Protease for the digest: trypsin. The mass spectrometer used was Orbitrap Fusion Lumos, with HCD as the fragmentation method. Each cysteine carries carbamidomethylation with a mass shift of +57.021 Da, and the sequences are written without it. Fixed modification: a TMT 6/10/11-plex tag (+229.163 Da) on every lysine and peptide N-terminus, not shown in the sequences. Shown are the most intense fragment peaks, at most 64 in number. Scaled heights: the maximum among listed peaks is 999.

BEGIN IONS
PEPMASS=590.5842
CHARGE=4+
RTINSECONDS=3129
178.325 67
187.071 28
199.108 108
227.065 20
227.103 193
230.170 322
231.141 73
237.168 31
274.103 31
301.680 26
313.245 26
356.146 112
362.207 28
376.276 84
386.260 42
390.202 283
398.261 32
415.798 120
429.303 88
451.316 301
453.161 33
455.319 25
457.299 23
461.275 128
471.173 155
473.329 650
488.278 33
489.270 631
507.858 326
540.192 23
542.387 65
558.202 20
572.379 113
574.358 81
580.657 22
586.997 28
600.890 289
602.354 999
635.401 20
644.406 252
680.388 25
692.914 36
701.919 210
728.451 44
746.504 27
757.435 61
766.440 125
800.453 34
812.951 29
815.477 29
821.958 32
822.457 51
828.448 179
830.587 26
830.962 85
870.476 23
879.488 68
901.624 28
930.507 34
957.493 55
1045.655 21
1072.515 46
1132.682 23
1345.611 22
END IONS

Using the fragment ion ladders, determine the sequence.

Precursor m/z = 590.5842, charge = 4+, neutral mass = 2358.308 Da.

With water plus a proton (19.018) as the starting point, the y ladder from the C-terminus reads:
y1 376.276: +357.258 = K(+229.16)
y2 473.329: +97.053 = P
y3 830.587: +357.258 = K(+229.16)
y4 901.624: +71.037 = A
From the last y ion to the whole peptide (MH+): 1457.69 = residues not identified by this step

Here is the b series, read from the N-terminus and starting from a proton (1.007):
b1 390.202: +389.195 = C(+57.02) with the terminal +229.16
b2 489.270: +99.068 = V
b3 602.354: +113.084 = L/I
b5 828.448: +226.094 = a gap that may be E + P (this step gives no order)
b6 957.493: +129.045 = E
b7 1072.515: +115.022 = D
b ion 1345.611: +273.096 = a gap that may be C(+57.02) + L/I, or S + W (this step gives no order)

Between the cleavages of b 1345.611 and y 901.624, by the precursor mass: 113.09 = L/I

These singly charged ions give only part of the sequence: CVL<226.094>ED<273.096>LAKPK. Read L as L or I.

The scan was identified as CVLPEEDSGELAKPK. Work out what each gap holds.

Gap 226.094 -> PE (226.095)
Gap 273.096 -> SGE (273.096)
Calculated mass 2358.307 Da; observed 2358.308 Da.

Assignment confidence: firm
Peaks accounted for:
- 602.35: b3
- 473.33: y2
- 489.27: b2
- 507.86: y5 2+
- 230.17: cleaved tag
- 451.32: y4 2+
- 600.89: y7 2+
- 390.20: b1
- 644.41: y8 2+
- 701.92: y9 2+
- 227.10: internal-PE
- 828.45: b5
- 471.17: internal-PEED
- 461.28: a2
- 766.44: y10 2+
- 415.80: y3 2+
- 572.38: y6 2+
- 356.15: internal-PEE
- 199.11: internal-PE-CO
- 429.30: internal-AK
- 830.96: y11 2+
- 376.28: y1
- 574.36: a3
- 879.49: y12 2+
- 542.39: internal-LAK
- 757.44: y10-H2O 2+
- 957.49: b6
- 822.46: y11-NH3 2+
- 1072.52: b7
- 692.91: y9-H2O 2+
- 800.45: a5
- 821.96: y11-H2O 2+
- 274.10: internal-SGE
- 237.17: y2 2+
- 187.07: internal-GE
- 362.21: a1
- 901.62: y4
- 830.59: y3
- 455.32: y2-H2O
- 870.48: y12-H2O 2+
- 1345.61: b10
- 635.40: y8-H2O 2+
- 558.20: internal-PEEDS